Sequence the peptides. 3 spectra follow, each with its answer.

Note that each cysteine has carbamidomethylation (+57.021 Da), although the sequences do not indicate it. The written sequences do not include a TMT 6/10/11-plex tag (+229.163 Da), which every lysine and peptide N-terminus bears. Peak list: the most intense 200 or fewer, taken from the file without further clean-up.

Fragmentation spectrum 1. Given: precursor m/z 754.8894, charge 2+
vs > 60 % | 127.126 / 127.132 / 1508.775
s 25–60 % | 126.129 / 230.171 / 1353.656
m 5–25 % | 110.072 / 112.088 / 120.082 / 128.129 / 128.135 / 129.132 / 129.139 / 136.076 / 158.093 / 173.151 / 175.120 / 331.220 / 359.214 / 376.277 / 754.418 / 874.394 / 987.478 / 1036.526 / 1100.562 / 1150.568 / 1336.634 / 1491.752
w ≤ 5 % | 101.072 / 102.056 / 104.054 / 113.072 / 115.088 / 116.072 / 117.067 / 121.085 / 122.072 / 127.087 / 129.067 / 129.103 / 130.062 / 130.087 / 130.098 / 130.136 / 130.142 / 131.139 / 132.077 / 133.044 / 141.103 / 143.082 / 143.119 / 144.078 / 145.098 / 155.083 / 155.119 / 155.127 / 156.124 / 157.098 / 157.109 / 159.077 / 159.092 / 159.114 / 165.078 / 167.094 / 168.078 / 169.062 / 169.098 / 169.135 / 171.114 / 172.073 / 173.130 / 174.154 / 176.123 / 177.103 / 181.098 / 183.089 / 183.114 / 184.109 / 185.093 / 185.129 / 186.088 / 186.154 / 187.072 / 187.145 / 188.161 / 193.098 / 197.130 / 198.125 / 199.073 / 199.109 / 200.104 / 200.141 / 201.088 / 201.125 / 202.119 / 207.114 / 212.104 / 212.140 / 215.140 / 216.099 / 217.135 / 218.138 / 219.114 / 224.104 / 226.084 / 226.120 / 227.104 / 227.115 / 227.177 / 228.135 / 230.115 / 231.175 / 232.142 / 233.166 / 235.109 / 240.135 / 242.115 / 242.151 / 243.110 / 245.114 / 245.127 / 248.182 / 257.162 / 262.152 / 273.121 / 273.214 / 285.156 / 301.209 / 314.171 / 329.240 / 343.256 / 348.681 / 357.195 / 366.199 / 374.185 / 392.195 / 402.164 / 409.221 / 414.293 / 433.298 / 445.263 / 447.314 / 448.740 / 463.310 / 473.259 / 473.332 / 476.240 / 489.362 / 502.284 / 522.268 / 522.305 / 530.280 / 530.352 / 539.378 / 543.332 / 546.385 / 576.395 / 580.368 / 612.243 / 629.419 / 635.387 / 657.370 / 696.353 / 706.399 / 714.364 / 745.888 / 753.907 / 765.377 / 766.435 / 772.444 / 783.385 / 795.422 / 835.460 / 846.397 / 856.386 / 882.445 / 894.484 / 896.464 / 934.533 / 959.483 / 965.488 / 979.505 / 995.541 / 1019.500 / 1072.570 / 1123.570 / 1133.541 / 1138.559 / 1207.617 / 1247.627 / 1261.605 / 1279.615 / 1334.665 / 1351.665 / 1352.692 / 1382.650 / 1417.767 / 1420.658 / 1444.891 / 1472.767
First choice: ENGPSCLIFSR
Estimated confidence: 99%
Annotated peaks:
mz,ion
127.13,reporter ion
1508.78,precursor
127.13,reporter ion
126.13,reporter ion
230.17,intact tag
175.12,y1
128.13,reporter ion
129.13,reporter ion
987.48,b7
128.14,reporter ion
359.21,b1
120.08,immonium F
874.39,b6
1150.57,y10
129.14,reporter ion
331.22,a1
1100.56,b8
158.09,y1-NH3
1036.53,y9
112.09,immonium R-NH3
130.14,reporter ion
530.28,b3
131.14,reporter ion
745.89,precursor-H2O^2+
473.26,b2
245.13,y2-NH3
130.14,reporter ion
231.18,intact tag isotope
392.20,y3-NH3
133.04,immonium C(cam)
714.36,b5
979.51,y8
262.15,y2
856.39,b6-H2O
409.22,y3
959.48,a7
846.40,a6
445.26,a2
1334.67,b10
102.06,immonium E
696.35,b5-H2O
157.11,y1-H2O
1133.54,y10-NH3
635.39,y5
1247.63,b9
522.31,y4
176.12,y1 isotope
1072.57,a8
502.28,a3
882.45,y7
121.09,immonium F isotope
795.42,y6
1019.50,y9-NH3
224.10,GPS-H2O internal
242.12,GPS internal

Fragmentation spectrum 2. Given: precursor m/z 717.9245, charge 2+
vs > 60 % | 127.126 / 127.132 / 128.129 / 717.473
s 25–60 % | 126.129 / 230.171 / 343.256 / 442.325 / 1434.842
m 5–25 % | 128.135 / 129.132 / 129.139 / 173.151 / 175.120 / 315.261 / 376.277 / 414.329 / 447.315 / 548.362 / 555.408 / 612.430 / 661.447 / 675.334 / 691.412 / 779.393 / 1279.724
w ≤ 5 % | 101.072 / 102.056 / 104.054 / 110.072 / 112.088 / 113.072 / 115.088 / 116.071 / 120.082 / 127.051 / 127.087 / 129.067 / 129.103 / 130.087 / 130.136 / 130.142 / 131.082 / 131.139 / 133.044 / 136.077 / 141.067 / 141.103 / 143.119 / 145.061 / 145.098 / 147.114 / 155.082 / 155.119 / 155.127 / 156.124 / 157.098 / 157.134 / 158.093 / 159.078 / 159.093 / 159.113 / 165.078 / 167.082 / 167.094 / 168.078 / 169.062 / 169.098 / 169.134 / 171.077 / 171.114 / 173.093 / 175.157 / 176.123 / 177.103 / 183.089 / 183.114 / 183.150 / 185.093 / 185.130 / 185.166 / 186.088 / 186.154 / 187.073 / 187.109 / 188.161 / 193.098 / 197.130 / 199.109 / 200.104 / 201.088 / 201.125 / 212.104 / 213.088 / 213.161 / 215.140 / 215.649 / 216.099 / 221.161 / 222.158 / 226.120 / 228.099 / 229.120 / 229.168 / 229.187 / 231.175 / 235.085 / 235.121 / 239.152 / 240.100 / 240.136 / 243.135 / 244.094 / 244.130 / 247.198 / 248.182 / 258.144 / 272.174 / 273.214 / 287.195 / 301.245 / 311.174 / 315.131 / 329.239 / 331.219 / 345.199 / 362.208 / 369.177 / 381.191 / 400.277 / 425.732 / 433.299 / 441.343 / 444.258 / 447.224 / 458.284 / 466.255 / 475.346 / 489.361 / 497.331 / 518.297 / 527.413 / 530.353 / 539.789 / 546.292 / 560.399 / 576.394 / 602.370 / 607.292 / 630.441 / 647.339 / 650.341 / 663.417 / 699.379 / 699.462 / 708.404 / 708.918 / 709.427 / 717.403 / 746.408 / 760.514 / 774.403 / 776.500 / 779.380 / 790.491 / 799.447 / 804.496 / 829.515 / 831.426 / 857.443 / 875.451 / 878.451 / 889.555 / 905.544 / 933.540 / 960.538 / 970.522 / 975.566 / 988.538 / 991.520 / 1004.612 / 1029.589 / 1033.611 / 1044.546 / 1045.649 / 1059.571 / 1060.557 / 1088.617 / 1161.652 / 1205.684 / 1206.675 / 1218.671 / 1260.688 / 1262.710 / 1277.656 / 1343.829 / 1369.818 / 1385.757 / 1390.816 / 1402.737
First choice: CGVEVTLAK
Estimated confidence: 99%
Annotated peaks:
mz,ion
127.13,reporter ion
127.13,reporter ion
128.13,reporter ion
126.13,reporter ion
1434.84,precursor
230.17,intact tag
376.28,y1
129.13,reporter ion
128.14,reporter ion
447.32,y2
675.33,b4
661.45,y4
129.14,reporter ion
774.40,b5
875.45,b6
546.29,b3
231.18,intact tag isotope
889.56,y6
988.54,b7
362.21,a1
447.22,b2
560.40,y3
131.14,reporter ion
1059.57,b8
130.14,reporter ion
760.51,y5
518.30,a3
1045.65,y8
130.14,reporter ion
102.06,immonium E
708.92,precursor-H2O^2+
647.34,a4
857.44,b6-H2O
970.52,b7-H2O
746.41,a5
960.54,a7
133.04,immonium C(cam)

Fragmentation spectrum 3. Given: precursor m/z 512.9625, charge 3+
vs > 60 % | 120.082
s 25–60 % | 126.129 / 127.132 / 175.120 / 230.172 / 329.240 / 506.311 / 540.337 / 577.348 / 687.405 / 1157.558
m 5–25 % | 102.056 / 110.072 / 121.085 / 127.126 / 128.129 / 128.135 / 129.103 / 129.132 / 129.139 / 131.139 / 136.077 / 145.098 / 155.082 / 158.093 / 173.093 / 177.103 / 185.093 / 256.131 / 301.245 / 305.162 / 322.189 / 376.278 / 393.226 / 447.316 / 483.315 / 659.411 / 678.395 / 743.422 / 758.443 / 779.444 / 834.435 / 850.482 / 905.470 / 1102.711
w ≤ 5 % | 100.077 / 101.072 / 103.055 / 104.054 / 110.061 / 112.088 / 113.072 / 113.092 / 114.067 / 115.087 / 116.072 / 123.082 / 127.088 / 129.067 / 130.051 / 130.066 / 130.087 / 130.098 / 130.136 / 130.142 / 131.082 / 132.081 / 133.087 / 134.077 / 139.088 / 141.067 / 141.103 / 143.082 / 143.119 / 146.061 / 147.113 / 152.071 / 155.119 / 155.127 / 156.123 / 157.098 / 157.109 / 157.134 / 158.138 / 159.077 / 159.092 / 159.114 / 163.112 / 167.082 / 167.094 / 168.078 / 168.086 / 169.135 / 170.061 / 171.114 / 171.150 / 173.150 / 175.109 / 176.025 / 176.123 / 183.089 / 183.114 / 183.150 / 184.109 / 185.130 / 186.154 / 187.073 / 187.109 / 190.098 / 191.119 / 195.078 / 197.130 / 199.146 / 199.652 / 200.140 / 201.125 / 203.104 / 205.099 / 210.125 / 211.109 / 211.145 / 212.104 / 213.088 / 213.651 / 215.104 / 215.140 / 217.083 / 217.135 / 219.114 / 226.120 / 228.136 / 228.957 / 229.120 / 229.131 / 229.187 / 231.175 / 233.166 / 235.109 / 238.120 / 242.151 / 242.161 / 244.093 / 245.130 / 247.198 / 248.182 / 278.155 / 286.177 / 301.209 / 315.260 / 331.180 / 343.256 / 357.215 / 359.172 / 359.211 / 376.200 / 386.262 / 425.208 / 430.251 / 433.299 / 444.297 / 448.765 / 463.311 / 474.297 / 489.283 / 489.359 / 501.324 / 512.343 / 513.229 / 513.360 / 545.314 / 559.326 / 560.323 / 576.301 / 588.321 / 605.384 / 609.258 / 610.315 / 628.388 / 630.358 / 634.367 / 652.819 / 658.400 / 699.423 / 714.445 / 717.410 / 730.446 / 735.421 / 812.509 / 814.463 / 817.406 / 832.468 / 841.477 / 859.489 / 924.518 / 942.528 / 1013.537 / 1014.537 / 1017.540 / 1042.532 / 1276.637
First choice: VPGGFATTALAFR
Estimated confidence: 99%
Annotated peaks:
mz,ion
120.08,immonium F
540.34,b4
329.24,b1
126.13,reporter ion
230.17,intact tag
687.41,b5
127.13,reporter ion
577.35,y5
175.12,y1
506.31,y4
127.13,reporter ion
678.40,y6
301.25,a1
128.13,reporter ion
393.23,y3
659.41,a5
779.44,y7
305.16,y2-NH3
185.09,TT-H2O internal
758.44,b6
128.14,reporter ion
158.09,y1-NH3
173.09,AT internal
129.13,reporter ion
121.09,immonium F isotope
483.32,b3
129.14,reporter ion
145.10,AT-CO internal
322.19,y2
131.14,reporter ion
155.08,PG internal
850.48,y8
177.10,GF-CO internal
376.20,y3-NH3
185.13,AL internal
191.12,FA-CO internal
212.10,PGG internal
130.14,reporter ion
512.34,a4
157.13,AL-CO internal
130.14,reporter ion
942.53,b8-H2O
231.18,intact tag isotope
112.09,immonium R-NH3
286.18,TAL internal
175.11,TT-CO internal
730.45,a6
219.11,FA internal
359.17,PGGF internal
127.09,PG-CO internal
832.47,y8-H2O
203.10,TT internal
560.32,y5-NH3
489.28,y4-NH3
357.22,TALA internal
841.48,b7-H2O
176.12,y1 isotope
205.10,GF internal
157.11,y1-H2O
859.49,b7
158.14,AL-CO internal isotope
113.09,immonium R-NH3 isotope

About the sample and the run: The sample was sourced from Cupriavidus necator H16. The digesting enzyme was trypsin. Instrument = Q Exactive. These are deconvoluted peaks, so an ion of higher charge, the precursor included, can appear at its 1+ m/z.